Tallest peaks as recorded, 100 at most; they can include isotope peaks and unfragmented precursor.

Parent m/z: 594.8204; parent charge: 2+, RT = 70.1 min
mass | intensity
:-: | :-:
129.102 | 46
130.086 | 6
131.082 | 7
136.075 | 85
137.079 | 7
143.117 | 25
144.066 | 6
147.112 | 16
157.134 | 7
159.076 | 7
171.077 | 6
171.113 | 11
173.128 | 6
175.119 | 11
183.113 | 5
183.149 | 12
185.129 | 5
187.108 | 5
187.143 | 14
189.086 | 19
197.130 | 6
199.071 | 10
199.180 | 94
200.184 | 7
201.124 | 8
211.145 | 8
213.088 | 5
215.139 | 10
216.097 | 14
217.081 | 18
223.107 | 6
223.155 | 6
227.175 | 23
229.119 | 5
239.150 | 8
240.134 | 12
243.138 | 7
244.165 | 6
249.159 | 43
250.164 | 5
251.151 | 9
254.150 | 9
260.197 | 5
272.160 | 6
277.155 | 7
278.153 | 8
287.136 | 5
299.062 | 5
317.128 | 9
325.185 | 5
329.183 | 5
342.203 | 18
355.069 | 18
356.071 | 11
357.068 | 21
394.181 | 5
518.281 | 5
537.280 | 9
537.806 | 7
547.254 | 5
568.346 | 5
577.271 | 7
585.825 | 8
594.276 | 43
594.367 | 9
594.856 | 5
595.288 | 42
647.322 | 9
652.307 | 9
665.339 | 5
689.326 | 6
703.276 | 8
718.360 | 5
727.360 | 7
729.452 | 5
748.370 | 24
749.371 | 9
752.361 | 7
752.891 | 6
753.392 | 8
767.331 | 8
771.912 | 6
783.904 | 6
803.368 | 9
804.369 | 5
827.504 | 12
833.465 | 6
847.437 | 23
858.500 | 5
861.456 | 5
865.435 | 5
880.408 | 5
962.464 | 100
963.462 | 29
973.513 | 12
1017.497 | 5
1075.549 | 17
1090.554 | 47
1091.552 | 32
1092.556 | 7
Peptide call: LIDVTEEELK [high]
Formula: C52H89N11O20 | Calculated monoisotopic mass: 1187.6285 Da | Intensity explained: 32% | Bond coverage: 8 of 9 | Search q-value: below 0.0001 | Neutral mass: 1187.626 Da | Order taken from the database: none
Peaks accounted for: 129.10 is y1-H2O+ | 130.09 is y1-NH3+ | 147.11 is y1+ | 199.18 is a2+ | 200.18 is a2+ iso1 | 227.18 is b2+ | 260.20 is y2+ | 342.20 is b3+ | 518.28 is y4+ | 647.32 is y5+ | 748.37 is y6+ | 749.37 is y6+ iso1 | 847.44 is y7+ | 962.46 is y8+ | 963.46 is y8+ iso1 | 1075.55 is y9+
Likely interfering peptide: YLSAQKPLLDDSQFR [z=3] - 175.12 is y1+ | 277.16 is b2+ | 537.28 is y4+ | 652.31 is y5+ | 767.33 is y6+ | 880.41 is y7+ | 1090.55 is y9+

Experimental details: The sample is from Cricetulus griseus. Recorded for this sample: strain: CHO-K1 (monoclonal antibody producing); material: cells; medium: SFM-II; treatment: 37 °C (no shift). Peptides were produced with trypsin as the protease. Setup: Orbitrap Eclipse, HCD.